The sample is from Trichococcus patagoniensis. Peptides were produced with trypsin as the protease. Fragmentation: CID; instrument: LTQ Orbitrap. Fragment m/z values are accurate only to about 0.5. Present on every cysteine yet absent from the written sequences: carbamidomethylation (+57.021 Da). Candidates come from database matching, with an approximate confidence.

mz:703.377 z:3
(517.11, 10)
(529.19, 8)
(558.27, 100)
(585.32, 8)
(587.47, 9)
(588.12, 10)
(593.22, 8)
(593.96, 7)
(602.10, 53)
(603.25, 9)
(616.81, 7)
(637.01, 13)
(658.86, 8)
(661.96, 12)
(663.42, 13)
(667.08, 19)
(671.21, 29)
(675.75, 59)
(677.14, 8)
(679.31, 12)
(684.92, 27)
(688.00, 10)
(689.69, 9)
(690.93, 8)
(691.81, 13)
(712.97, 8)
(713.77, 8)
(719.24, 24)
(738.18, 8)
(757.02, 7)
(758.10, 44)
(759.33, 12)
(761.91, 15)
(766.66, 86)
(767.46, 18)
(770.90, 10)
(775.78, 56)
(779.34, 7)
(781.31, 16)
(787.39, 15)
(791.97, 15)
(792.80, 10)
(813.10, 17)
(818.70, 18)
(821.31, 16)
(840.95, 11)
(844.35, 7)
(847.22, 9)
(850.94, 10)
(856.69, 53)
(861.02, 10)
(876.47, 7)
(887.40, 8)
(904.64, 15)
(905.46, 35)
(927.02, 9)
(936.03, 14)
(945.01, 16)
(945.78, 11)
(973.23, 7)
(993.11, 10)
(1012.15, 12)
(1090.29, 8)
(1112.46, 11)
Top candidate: YGENKTVIQGLFSIPENAK - confident
Elemental formula: C95H150N24O30 | Share of listed intensity explained: 39% | Cleavages seen: 6 of 18 | Order not fixed by the main ion series: Y1-V7, I8-Q9, L11-F12, P15-K19
Peak annotations: 517.11 -> b9²⁺ | 529.19 -> y10-H2O²⁺ | 558.27 -> y5 | 602.10 -> y11²⁺ or b11²⁺ | 658.86 -> y12²⁺ | 671.21 -> y6 | 675.75 -> b12²⁺ | 719.24 -> b13²⁺ | 758.10 -> y7 | 775.78 -> b14²⁺ | 887.40 -> b8-H2O or y8-H2O | 905.46 -> y8 or b8 | 1090.29 -> b10